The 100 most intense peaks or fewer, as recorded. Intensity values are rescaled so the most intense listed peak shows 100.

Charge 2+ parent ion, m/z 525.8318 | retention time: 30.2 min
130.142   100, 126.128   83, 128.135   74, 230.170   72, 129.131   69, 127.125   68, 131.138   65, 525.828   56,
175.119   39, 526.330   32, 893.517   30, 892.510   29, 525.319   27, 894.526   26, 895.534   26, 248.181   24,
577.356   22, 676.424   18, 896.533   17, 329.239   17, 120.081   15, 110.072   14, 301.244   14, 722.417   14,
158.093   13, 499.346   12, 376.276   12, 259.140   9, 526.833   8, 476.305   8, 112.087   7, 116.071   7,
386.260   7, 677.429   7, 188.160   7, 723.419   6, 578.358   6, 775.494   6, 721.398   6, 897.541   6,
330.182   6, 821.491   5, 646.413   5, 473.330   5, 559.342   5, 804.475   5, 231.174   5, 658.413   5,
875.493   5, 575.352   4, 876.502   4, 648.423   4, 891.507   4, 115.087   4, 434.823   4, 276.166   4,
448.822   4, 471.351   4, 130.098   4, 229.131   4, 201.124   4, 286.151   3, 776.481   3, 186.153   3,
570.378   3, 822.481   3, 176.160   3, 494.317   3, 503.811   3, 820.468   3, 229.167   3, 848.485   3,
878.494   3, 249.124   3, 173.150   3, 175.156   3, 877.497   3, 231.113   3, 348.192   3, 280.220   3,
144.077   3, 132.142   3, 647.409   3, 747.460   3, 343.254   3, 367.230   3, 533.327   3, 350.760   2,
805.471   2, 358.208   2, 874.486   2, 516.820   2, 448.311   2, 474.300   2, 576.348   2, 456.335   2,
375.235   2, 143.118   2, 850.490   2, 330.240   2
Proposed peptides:
1. [TMT6plex]-VFTVVTR (0.99)
Modified residues: a TMT 6/10/11-plex tag on the N-terminus
Molecular formula: C46[13C]4H84N11[15N]O12
From protein: Filamin-B (FLNB, O75369)
Residues: 1348-1354
Taxon: Homo sapiens
Precursor neutral mass: 1049.649 Da
Specificity: one end was not made by the enzyme
Matched peaks:
112.087 → imm(R-NH3)
120.081 → imm(F)
126.128 → reporter ion
127.125 → reporter ion
128.135 → reporter ion
129.131 → reporter ion
130.142 → reporter ion
131.138 → reporter ion
132.142 → reporter ion+i
158.093 → y1-NH3
175.119 → y1
230.170 → whole tag
231.174 → whole tag+i
259.140 → y2-NH3
276.166 → y2
301.244 → a1
329.239 → b1
330.182 → FTV-H2O internal
330.240 → b1+i
348.192 → FTV internal
358.208 → y3-NH3
375.235 → y3
448.311 → a2
474.300 → y4
476.305 → b2
516.820 → p-H2O²⁺
525.828 → p²⁺
526.330 → p²⁺+i
526.833 → p²⁺+2i
559.342 → b3-H2O
575.352 → y5
577.356 → b3
578.358 → b3+i
658.413 → b4-H2O
676.424 → b4
677.429 → b4+i
722.417 → y6
723.419 → y6+i
775.494 → b5

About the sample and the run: In terms of species, the sample is from Homo sapiens. The digest was prepared with trypsin. Recorded with HCD fragmentation (instrument: Q Exactive).